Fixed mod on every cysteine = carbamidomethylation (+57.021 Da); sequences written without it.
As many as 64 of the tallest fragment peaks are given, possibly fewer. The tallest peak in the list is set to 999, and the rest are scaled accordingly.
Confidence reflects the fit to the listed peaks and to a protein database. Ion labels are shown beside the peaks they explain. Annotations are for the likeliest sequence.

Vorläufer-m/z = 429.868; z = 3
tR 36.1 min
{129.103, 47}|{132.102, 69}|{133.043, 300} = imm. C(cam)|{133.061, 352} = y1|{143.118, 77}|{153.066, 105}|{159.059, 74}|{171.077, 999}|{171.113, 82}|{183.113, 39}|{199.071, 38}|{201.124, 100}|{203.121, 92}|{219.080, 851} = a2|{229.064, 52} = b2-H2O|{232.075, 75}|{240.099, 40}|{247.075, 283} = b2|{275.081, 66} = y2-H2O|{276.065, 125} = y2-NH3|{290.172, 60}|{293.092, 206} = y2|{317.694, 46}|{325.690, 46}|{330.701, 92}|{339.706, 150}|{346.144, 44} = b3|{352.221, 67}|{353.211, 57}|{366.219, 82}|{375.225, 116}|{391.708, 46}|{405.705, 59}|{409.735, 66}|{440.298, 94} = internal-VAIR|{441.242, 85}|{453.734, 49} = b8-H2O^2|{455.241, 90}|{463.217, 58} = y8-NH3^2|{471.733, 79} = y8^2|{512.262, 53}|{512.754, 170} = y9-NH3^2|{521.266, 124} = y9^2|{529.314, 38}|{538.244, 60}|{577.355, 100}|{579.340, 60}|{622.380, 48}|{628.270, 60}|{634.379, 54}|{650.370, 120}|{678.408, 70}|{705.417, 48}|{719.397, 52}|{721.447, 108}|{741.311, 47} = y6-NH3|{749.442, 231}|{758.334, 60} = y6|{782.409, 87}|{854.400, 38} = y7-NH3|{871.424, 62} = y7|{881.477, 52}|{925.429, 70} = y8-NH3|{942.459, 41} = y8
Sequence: DMVAIRHTACN
Chance of being right: 99%
Other contenders: none
Modifications: only the fixed ones | Molecular formula: C51H86N18O17S2 | Monoisotopic mass: 1286.5860 Da | Explained intensity: 43% | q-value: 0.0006 | Measured neutral mass: 1286.582 Da | Peptide ends: one end was not made by the enzyme | Residues whose order the peaks leave open: D1-M2, R6-A9

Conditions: Digestion protease: Asp-N. The instrument was Orbitrap Exploris 480, and the fragmentation method was HCD.